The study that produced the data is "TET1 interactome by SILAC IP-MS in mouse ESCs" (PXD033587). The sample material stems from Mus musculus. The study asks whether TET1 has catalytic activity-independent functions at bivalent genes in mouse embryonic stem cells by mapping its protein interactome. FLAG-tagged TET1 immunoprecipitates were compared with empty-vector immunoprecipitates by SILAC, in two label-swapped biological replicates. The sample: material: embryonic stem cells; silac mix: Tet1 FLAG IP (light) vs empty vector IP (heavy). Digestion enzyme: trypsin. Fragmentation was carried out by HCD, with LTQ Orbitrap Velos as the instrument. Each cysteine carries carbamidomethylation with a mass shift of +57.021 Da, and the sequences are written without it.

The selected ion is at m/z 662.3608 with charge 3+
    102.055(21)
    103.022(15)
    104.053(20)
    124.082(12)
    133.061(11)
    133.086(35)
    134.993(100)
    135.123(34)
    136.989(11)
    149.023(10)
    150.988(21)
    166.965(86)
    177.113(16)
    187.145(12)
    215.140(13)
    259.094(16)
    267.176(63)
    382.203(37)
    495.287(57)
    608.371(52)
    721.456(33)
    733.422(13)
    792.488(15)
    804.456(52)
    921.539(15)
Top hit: K(+6)IEDLGAAMEEALILDNK(+6)
Confidence: 99%
Molecular formula: C73[13C]12H145N21O30S; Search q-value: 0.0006; Protein match: Spectrin alpha chain, non-erythrocytic 1 (Sptan1, P16546); Protein's organism: Mus musculus; Residues whose order the peaks leave open: K1-A7, M9-E10, N17-K18
Marked peaks: immonium E at 102.06; immonium M at 104.05; y1-H2O at 135.12; internal-EE at 259.09; y2 at 267.18; y3 at 382.20; y4 at 495.29; y5 at 608.37; y6 at 721.46; b7 at 733.42; y7 at 792.49; b8 at 804.46; y8 at 921.54